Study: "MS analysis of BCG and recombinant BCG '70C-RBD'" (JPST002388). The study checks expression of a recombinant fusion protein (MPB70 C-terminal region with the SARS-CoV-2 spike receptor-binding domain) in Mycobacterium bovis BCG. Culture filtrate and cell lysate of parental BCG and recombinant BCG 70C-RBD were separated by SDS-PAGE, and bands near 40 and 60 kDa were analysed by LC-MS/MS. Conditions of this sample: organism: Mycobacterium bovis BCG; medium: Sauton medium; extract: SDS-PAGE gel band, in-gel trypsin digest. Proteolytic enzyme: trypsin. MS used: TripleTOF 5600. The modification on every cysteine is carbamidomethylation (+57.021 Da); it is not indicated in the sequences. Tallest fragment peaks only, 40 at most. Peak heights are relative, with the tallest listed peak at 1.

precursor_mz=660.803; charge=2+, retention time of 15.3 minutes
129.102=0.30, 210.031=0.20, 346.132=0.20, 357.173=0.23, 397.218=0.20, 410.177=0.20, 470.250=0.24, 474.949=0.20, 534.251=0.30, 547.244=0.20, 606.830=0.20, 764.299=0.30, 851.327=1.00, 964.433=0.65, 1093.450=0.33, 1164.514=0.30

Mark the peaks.
534.25: y4; 764.30: y6 +DD; 851.33: y7 +S; 964.43: y8 +L; 1093.45: y9 +E; 547.24: y9++; 1164.51: y10 +A; 357.17: b4; 470.25: b5 +L; 129.10: a2

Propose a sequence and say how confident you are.
GVAELSDDETER
Confidence: 0.99

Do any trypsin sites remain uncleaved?
No site was missed.

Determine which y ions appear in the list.
y4, y6, y7, y8, y9 and y10.

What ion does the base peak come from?
The ion y7 gives the peak at m/z 851.327; it corresponds to the last 7 residues (SDDETER), charge 1+.